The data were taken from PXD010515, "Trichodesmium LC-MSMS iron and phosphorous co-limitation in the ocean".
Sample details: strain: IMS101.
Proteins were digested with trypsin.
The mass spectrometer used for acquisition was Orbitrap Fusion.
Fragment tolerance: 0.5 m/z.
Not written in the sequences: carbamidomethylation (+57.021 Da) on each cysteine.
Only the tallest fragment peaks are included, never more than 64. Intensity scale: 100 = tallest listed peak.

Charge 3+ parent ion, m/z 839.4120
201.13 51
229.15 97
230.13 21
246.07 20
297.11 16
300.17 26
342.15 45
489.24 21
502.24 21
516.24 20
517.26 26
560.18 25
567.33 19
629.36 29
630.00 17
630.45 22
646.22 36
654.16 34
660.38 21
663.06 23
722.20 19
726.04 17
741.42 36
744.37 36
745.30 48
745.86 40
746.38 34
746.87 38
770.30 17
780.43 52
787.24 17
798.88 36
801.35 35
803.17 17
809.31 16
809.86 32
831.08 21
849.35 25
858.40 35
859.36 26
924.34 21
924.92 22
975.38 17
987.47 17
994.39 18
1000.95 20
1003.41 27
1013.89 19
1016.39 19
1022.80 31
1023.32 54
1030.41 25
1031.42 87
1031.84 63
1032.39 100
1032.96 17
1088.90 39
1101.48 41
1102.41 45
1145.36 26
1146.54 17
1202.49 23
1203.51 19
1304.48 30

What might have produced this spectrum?
DLLIGGTGGDNDKDDTGKDLLNGGR, probability 0.99

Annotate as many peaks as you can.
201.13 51 a2
229.15 97 b2
230.13 21 ?
246.07 20 ?
297.11 16 ?
300.17 26 ?
342.15 45 b3
489.24 21 ?
502.24 21 y14^3
516.24 20 y5
517.26 26 ?
560.18 25 ?
567.33 19 ?
629.36 29 y6
630.00 17 ?
630.45 22 ?
646.22 36 ?
654.16 34 ?
660.38 21 ?
663.06 23 ?
722.20 19 ?
726.04 17 y22^3
741.42 36 ?
744.37 36 y7
745.30 48 ?
745.86 40 ?
746.38 34 ?
746.87 38 ?
770.30 17 ?
780.43 52 ?
787.24 17 ?
798.88 36 ?
801.35 35 y24^3
803.17 17 ?
809.31 16 ?
809.86 32 y15^2
831.08 21 ?
849.35 25 ?
858.40 35 ?
859.36 26 ?
924.34 21 y18^2
924.92 22 ?
975.38 17 ?
987.47 17 ?
994.39 18 ?
1000.95 20 b20^2
1003.41 27 y20^2
1013.89 19 ?
1016.39 19 ?
1022.80 31 ?
1023.32 54 ?
1030.41 25 y10
1031.42 87 y21^2
1031.84 63 ?
1032.39 100 ?
1032.96 17 ?
1088.90 39 ?
1101.48 41 ?
1102.41 45 ?
1145.36 26 y11
1146.54 17 y11+i
1202.49 23 ?
1203.51 19 ?
1304.48 30 ?

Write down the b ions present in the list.
b2, b3 and b20.

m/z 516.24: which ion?
m/z 516.24 = y5; the last 5 residues (LNGGR), charge 1+.

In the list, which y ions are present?
y5, y6, y7, y10, y11, y14, y15, y18, y20, y21, y22 and y24.